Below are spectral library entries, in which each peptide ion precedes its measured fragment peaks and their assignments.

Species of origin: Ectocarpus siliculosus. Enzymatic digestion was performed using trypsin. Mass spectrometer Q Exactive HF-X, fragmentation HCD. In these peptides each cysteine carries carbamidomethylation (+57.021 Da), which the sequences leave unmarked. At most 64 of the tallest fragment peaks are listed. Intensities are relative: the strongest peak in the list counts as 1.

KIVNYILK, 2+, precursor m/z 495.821
<peaks>
70.066,0.12
72.082,0.15 "immonium V"
84.045,0.03
84.082,0.43 "immonium K-NH3"
86.097,0.41 "immonium L/I"
101.108,0.05 "a1"
102.055,0.04
110.072,0.07
120.081,0.26
129.103,0.81 "y1-H2O"
130.087,0.15 "y1-NH3"
131.082,0.03
136.076,0.29 "immonium Y"
143.118,0.05
147.113,0.42 "y1"
167.093,0.07
171.113,0.04
173.128,0.03
175.119,0.16
185.165,0.04
186.088,0.03
187.145,0.11
197.166,0.07
200.140,0.14
201.123,0.04
210.026,0.03
213.160,0.03
215.029,0.04
215.139,0.05
218.150,1.00
233.093,0.06
242.187,0.04 "b2"
250.119,0.05
260.198,0.07 "y2"
261.087,0.08
278.114,0.65
283.142,0.03
297.157,0.05
302.085,0.03
304.129,0.03
315.167,0.20
319.112,0.14
325.150,0.04
332.193,0.28
333.186,0.04
343.163,0.08
348.166,0.06
349.151,0.28
359.224,0.05
364.217,0.03
373.220,0.03
377.184,0.06 "int(VNY)"
378.724,0.03
460.216,0.05
461.205,0.03
466.179,0.05
477.244,0.04
478.226,0.12
487.312,0.05 "precursor-NH3++"
490.269,0.05 "int(IVNY)"
618.361,0.03 "b5"
650.395,0.04 "y5"
749.458,0.12 "y6"
862.541,0.05 "y7"
</peaks>
Certainty: 0.99

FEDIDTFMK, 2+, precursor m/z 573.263
<peaks>
81.070,0.02
84.045,0.02 "immonium E-H2O"
84.081,0.07 "immonium K-NH3"
86.097,0.17 "immonium L/I"
101.071,0.02
102.055,0.05 "immonium E"
102.092,0.03
104.053,0.01 "immonium M"
110.072,0.02
120.081,1.00 "immonium F"
123.117,0.10
129.102,0.11 "y1-H2O"
130.087,0.04 "y1-NH3"
136.076,0.06
143.094,0.04
145.050,0.01
147.113,0.08 "y1"
159.113,0.07
166.159,0.02
175.119,0.03
184.133,0.02
185.165,0.02
186.092,0.05
187.108,0.02
201.124,0.04 "int(DI-CO)"
202.108,0.15
215.051,0.02
217.082,0.02 "int(DT)"
229.119,0.03 "int(DI)"
231.113,0.02
233.128,0.02
233.165,0.02
245.077,0.01 "int(ED)"
245.150,0.02
249.123,0.47 "a2"
260.144,0.01 "y2-H2O"
277.118,0.15 "b2"
278.153,0.08 "y2"
284.186,0.04
284.683,0.04
325.723,0.02
334.728,0.02
344.146,0.02 "int(DID)"
346.142,0.03
364.151,0.02 "a3"
384.737,0.02
392.145,0.08 "b3"
425.222,0.06 "y3"
426.279,0.02
427.180,0.04
445.191,0.04 "int(DIDT)"
485.287,0.04
525.264,0.05
526.265,0.08 "y4"
567.364,0.02
592.264,0.02
641.293,0.08 "y5"
754.381,0.06 "y6"
768.465,0.01
789.406,0.02
869.407,0.22 "y7"
980.441,0.03 "y8-H2O"
998.450,0.07 "y8"
1049.511,0.02
</peaks>
Certainty: 0.99

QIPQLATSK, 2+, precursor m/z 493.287
<peaks>
70.066,0.28 "immonium P"
72.082,0.51
84.045,0.10 "immonium Q-NH3"
84.081,0.24 "immonium K-NH3"
85.011,0.05
86.097,0.76 "immonium L/I"
88.040,0.05
92.017,0.10
101.071,0.10 "a1"
102.056,0.06
110.072,0.12
115.087,0.06
120.081,0.64
129.066,0.19
129.102,0.49 "y1-H2O"
130.087,0.11 "y1-NH3"
136.076,0.21
143.118,0.07
147.113,0.26 "y1"
162.058,0.45
169.134,0.11
171.113,0.07
173.092,0.09
175.119,0.17
178.053,0.23
183.113,0.05
196.145,0.39
197.129,0.45
198.127,0.05
200.139,0.14
210.025,0.13
214.155,1.00 "a2"
216.134,0.05 "y2-H2O"
219.150,0.32
223.009,0.07
224.139,0.17 "b2-H2O"
225.025,0.32
226.119,0.19
228.134,0.09
234.145,0.20 "y2"
242.150,0.15 "b2"
247.144,0.05
286.176,0.06 "int(LAT)"
305.182,0.05
335.192,0.06 "y3"
339.203,0.09 "b3"
364.201,0.07 "y7-NH3++"
372.716,0.54 "y7++"
406.229,0.12 "y4"
410.241,0.09 "int(PQLA)"
461.757,0.16
470.706,0.17
484.283,0.10 "precursor-H2O++"
503.291,0.05
517.276,0.09
519.313,0.17 "y5"
588.311,0.10
647.369,0.05 "y6"
701.395,0.05
737.311,0.09
738.315,0.21
744.425,0.65 "y7"
758.419,0.08
885.374,0.08
</peaks>
Certainty: 0.99